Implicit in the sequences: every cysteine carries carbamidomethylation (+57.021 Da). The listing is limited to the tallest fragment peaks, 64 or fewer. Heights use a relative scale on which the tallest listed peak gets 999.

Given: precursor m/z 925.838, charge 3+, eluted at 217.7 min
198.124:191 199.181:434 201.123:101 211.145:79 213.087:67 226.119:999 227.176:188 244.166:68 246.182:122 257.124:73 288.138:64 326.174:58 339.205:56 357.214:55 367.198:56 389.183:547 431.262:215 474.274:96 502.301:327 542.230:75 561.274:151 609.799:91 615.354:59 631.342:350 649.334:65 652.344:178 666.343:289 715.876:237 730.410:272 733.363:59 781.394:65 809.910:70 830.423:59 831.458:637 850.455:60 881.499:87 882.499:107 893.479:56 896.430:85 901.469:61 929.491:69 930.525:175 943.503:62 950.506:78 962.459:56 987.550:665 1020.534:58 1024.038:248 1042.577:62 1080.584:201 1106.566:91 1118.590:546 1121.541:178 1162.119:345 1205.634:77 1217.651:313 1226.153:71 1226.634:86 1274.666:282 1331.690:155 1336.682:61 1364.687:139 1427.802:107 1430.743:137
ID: ILPQYIFNSRDPIVMGVTVEAGQVK isolated at M+1
Confidence in the match: 90%
Modified residues: none; Theoretical neutral mass: 2773.4837 Da; Bonds covered: 18 of 24; Source protein: Eukaryotic translation initiation factor 5B (EIF5B, O60841); Organism: Homo sapiens; Neutral mass: 2774.492 Da (M+1 peak); Stretches of unproven order: S9-D11, P12-I13, G22-Q23, V24-K25
Assigned peaks: [(198.124, "internal PQ-CO"), (199.181, "a2"), (201.123, "internal VT"), (211.145, "internal LP"), (213.087, "internal DP"), (226.119, "internal PQ"), (227.176, "b2"), (246.182, "y2"), (257.124, "internal AGQ"), (288.138, "internal VMG"), (326.174, "internal DPI"), (339.205, "internal LPQ"), (357.214, "y3-NH3"), (389.183, "internal PQY"), (431.262, "y4"), (502.301, "y5"), (615.354, "b5"), (631.342, "y6"), (649.334, "internal PQYIF"), (730.410, "y7"), (831.458, "y8"), (893.479, "y17²⁺"), (930.525, "y9"), (950.506, "y18²⁺"), (987.550, "y10"), (1024.038, "y19²⁺"), (1080.584, "y20²⁺"), (1118.590, "y11"), (1162.119, "y21²⁺"), (1217.651, "y12"), (1226.153, "y22²⁺"), (1274.666, "y23²⁺"), (1427.802, "y14")]

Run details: Species sampled: Homo sapiens. The sample: material: cell line; strain: HEYA8. Proteolytic enzyme: trypsin. Peptide fragmentation: HCD.